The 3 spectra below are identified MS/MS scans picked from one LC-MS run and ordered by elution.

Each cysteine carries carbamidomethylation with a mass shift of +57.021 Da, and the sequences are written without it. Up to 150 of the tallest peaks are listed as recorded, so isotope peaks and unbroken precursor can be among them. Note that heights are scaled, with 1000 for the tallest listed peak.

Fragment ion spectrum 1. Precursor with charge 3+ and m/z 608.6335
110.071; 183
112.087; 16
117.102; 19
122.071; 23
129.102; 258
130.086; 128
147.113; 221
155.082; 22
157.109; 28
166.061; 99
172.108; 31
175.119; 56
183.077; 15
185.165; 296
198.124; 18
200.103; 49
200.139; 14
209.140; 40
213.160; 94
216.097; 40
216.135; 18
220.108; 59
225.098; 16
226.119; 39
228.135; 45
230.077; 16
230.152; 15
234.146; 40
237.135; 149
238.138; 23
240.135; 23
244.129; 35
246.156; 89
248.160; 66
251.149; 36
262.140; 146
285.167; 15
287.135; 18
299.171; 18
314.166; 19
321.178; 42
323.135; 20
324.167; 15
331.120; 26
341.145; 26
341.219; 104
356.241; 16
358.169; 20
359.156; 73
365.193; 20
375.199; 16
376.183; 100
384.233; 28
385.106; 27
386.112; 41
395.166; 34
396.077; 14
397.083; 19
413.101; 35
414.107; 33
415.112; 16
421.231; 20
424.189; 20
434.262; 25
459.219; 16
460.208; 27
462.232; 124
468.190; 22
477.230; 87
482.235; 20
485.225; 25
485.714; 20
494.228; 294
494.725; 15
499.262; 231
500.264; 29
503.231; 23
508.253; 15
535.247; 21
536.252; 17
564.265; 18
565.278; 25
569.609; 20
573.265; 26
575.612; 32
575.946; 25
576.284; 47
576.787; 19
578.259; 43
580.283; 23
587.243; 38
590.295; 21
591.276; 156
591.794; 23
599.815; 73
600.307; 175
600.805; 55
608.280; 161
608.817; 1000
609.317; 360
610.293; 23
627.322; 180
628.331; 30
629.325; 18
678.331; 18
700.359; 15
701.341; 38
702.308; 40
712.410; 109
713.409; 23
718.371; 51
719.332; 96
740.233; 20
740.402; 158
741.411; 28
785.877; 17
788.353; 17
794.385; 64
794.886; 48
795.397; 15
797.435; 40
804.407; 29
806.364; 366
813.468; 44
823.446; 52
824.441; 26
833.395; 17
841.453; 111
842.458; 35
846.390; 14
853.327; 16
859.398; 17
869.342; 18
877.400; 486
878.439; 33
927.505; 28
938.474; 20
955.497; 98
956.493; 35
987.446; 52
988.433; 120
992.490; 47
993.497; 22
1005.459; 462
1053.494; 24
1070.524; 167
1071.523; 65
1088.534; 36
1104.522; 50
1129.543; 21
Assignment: VHSAGDKHNSIEDSVTK (probable)
Mods: none
Theoretical neutral mass: 1822.8810 Da
Share of listed intensity explained: 15%
Cleavages seen: 11 of 16
Order taken from the database: A4-D6, S10-I11, E12-D13, S14-V15
Ion assignments:
| m/z | ion |
|---|---|
| 129.10 | y1-H2O |
| 147.11 | y1 |
| 110.07 | immonium H |
| 237.14 | b2 |
| 130.09 | y1-NH3 |
| 248.16 | y2 |
| 794.39 | y15²⁺ |
| 794.89 | y15²⁺ 13C |
| 576.28 | y16³⁺ 13C2 |
| 992.49 | y9 |
| 209.14 | a2 |
| 878.44 | y8 |
| 575.61 | y16³⁺ |
| 565.28 | y10²⁺ |
| 575.95 | y16³⁺ 13C |
| 434.26 | y4 |
| 238.14 | b2 13C |
| 993.50 | y9 13C |
| 1129.54 | y10 |
| 629.33 | y11²⁺ |
| 678.33 | y6 |
| 785.88 | y15-NH3²⁺ |
| 324.17 | b3 |
| 230.15 | y2-H2O |
Probably co-isolated: RQVDQLTNDK [z=2] - y2 262.14, b2 285.17, y3 376.18, b3 384.23, y4 477.23, b4 499.26, b5 627.32, y6 718.37, b6 740.40, y7 833.40, b7 841.45, b8 955.50, b9 1070.52

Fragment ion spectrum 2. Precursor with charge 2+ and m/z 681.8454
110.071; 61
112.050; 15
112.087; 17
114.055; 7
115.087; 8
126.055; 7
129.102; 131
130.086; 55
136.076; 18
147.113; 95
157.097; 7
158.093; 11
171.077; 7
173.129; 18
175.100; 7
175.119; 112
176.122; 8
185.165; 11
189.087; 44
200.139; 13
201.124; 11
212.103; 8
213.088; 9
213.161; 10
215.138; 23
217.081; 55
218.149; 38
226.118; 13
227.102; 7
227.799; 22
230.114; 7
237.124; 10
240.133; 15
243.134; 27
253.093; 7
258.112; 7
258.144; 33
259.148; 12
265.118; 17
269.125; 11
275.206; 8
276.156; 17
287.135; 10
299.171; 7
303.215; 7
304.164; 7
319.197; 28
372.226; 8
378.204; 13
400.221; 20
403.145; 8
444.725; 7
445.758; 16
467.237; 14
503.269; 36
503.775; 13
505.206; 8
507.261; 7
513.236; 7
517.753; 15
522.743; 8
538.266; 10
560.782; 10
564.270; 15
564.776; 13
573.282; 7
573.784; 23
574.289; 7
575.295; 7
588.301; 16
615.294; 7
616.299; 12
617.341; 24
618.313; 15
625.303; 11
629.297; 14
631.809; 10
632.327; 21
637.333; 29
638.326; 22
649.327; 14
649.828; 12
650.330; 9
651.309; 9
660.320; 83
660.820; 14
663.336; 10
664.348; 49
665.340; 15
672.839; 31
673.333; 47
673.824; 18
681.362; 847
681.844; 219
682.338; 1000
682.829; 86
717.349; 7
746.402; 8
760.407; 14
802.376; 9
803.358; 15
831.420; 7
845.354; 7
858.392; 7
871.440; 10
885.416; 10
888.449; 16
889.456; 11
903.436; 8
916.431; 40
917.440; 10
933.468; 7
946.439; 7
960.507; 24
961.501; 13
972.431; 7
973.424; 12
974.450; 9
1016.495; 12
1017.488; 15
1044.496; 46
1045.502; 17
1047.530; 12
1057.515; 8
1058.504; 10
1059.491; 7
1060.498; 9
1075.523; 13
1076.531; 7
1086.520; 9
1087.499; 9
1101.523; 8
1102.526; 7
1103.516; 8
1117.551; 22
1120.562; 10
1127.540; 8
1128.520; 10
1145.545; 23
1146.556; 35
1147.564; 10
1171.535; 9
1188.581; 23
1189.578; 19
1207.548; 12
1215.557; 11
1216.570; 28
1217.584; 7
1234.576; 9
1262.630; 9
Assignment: LEDDRSSLQTAK (confident)
Mods: none
Theoretical neutral mass: 1361.6787 Da
Share of listed intensity explained: 25%
Cleavages seen: 10 of 11
Order taken from the database: none
Ion assignments:
| m/z | ion |
|---|---|
| 681.84 | parent²⁺ |
| 129.10 | y1-H2O |
| 147.11 | y1 |
| 130.09 | y1-NH3 |
| 673.33 | parent-NH3²⁺ |
| 1044.50 | b9 |
| 916.43 | b8 |
| 218.15 | y2 |
| 503.27 | y9²⁺ |
| 672.84 | parent-H2O²⁺ |
| 1216.57 | b11 |
| 319.20 | y3 |
| 243.13 | b2 |
| 1145.55 | b10 |
| 215.14 | a2 |
| 1188.58 | a11 |
| 1117.55 | a10 |
| 1189.58 | a11 13C |
| 1045.50 | b9 13C |
| 112.09 | immonium R-NH3 |
| 445.76 | y8²⁺ |
| 803.36 | b7 |
| 564.27 | b10-H2O²⁺ |
| 629.30 | b5 |
| 564.78 | b10-H2O²⁺ 13C |
| 503.78 | y9²⁺ 13C |
| 200.14 | y2-H2O |
| 1016.50 | a9 |
| 616.30 | y11-H2O²⁺ |
| 625.30 | y11²⁺ |
| 201.12 | y2-NH3 |
| 1128.52 | b10-NH3 |
| 917.44 | b8 13C |
| 1120.56 | y10 |
| 560.78 | y10²⁺ |
| 1127.54 | b10-H2O |
| 522.74 | b9²⁺ |
| 1103.52 | y10-NH3 |
| 573.28 | b10²⁺ |
Probably co-isolated: SEADAEKNLEEK [z=2] - b2 217.08, y2 276.16, b4 403.15, y5 632.33, y7 889.46, y9 1075.52, y10 1146.56

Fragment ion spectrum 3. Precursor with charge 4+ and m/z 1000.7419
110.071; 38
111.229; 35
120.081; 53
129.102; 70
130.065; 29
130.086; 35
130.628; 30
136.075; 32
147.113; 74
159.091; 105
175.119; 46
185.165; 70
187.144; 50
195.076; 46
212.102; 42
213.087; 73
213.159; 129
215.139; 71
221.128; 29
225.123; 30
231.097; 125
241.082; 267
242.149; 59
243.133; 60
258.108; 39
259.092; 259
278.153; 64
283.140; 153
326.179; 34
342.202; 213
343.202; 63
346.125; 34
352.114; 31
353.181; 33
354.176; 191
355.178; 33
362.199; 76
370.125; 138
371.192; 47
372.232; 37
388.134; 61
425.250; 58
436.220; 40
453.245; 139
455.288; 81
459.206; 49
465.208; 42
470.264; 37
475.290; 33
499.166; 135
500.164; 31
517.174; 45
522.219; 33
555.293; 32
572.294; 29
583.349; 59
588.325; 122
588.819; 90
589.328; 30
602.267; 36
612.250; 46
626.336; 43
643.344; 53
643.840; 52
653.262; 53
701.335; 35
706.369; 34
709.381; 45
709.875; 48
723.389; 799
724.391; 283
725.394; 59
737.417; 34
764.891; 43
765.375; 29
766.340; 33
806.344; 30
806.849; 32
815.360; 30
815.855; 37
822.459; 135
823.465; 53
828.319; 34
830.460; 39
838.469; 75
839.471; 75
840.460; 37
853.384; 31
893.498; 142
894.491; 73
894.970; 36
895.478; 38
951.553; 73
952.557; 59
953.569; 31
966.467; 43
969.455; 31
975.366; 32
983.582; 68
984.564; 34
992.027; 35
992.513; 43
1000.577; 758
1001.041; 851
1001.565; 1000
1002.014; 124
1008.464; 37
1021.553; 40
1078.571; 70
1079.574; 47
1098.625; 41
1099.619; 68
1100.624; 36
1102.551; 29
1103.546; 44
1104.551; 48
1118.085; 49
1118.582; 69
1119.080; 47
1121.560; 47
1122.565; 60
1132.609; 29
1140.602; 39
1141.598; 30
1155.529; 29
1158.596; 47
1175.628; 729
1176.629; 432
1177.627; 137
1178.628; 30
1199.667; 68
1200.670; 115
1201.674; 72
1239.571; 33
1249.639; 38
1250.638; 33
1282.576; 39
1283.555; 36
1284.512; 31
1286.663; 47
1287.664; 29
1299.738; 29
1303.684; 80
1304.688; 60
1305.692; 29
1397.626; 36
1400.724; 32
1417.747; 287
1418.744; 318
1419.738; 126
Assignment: EEEELDTEILEVFHPTQEWQTLQPGQAVPAGSHVR (probable)
Mods: none
Theoretical neutral mass: 3998.9286 Da
Share of listed intensity explained: 46%
Cleavages seen: 14 of 34
Order taken from the database: L5-E8, I9-L22, G31-V34
Ion assignments:
| m/z | ion |
|---|---|
| 723.39 | y7 |
| 1175.63 | y12 |
| 1176.63 | y12 13C |
| 724.39 | y7 13C |
| 241.08 | b2-H2O |
| 259.09 | b2 |
| 342.20 | internal-LEV |
| 354.18 | internal-PGQA |
| 283.14 | internal-QPG |
| 893.50 | y9 |
| 453.25 | internal-PGQAV |
| 370.13 | b3-H2O |
| 1177.63 | y12 13C2 |
| 499.17 | b4-H2O |
| 822.46 | y8 |
| 231.10 | a2 |
| 588.33 | y12²⁺ |
| 159.09 | immonium W |
| 455.29 | internal-ILEV |
| 1303.68 | y13 |
| 362.20 | y7²⁺ |
| 215.14 | internal-TL |
| 1078.57 | y11 |
| 278.15 | y5²⁺ |
| 343.20 | internal-LEV 13C |
| 388.13 | b3 |
| 243.13 | internal-EL |
| 1304.69 | y13 13C |
| 725.39 | y7 13C2 |
| 242.15 | internal-LQ |
| 823.47 | y8 13C |
| 643.34 | y13-H2O²⁺ |
| 120.08 | immonium F |
| 643.84 | y13-H2O²⁺ 13C |
| 187.14 | internal-TL-CO |
| 459.21 | internal-ELDT |
| 1079.57 | y11 13C |
| 1286.66 | y13-NH3 |
| 1158.60 | y12-NH3 |
| 612.25 | b5-H2O |
| 175.12 | y1 |
| 517.17 | b4 |
| 626.34 | y6 |
| 1021.55 | y10 |
| 258.11 | internal-QE |
| 110.07 | immonium H |
| 706.37 | y7-NH3 |
| 828.32 | b7-H2O |
| 346.13 | internal-DTE |
| 355.18 | internal-PGQA 13C |
| 555.29 | y5 |
| 975.37 | b8 |
| 1178.63 | y12 13C3 |
| 225.12 | internal-EL-H2O |
| 1287.66 | y13-NH3 13C |
| 1305.69 | y13 13C2 |

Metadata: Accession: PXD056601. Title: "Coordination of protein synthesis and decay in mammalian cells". Material from Mus musculus was analysed. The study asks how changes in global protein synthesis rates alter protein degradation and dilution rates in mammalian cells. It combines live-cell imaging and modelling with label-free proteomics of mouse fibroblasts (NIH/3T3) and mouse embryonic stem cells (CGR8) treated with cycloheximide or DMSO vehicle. The digestion used trypsin. Acquired on Orbitrap Exploris 480 with HCD.